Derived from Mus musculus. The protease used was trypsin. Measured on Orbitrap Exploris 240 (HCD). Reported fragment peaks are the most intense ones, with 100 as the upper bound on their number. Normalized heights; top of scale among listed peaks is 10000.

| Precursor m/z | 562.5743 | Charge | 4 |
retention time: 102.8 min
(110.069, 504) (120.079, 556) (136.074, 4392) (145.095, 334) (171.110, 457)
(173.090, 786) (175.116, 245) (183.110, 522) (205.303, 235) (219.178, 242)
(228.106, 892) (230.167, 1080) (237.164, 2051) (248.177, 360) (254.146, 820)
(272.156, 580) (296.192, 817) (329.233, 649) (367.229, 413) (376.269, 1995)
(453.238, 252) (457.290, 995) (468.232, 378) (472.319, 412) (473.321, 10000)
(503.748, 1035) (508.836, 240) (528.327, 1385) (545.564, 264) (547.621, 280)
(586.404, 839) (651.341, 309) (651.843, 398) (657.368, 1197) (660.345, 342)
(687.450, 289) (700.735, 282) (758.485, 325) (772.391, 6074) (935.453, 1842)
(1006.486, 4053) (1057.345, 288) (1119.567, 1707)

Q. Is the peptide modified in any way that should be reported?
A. The answer is yes: a TMT 6/10/11-plex tag on the N-terminus and a TMT 6/10/11-plex tag on K17.

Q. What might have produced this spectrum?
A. [TMT6plex]-VQAEDYALVTAVATLPK[TMT6plex]
Match probability: 0.99
Other candidates: none close

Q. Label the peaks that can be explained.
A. immonium Y = 136.07 | TA-CO internal = 145.10 | AV internal = 171.11 | TA internal = 173.09 | cleaved tag = 230.17 | y2++ = 237.16 | VTA-H2O internal = 254.15 | VTA internal = 272.16 | b1 = 329.23 | y1 = 376.27 | b2 = 457.29 | y2 = 473.32 | b3 = 528.33 | y3 = 586.40 | b4 = 657.37 | y4 = 687.45 | y5 = 758.49 | b5 = 772.39 | b6 = 935.45 | b7 = 1006.49 | b8 = 1119.57

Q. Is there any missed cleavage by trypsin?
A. There are none.

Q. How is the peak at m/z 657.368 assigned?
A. Assignment for m/z 657.368: b4, i.e. the first 4 residues (VQAE), charge 1+.

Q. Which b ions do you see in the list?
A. b1, b2, b3, b4, b5, b6, b7 and b8.

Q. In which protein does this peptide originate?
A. Methionine--tRNA ligase, mitochondrial (Mars2, Q499X9), residues 435 to 451.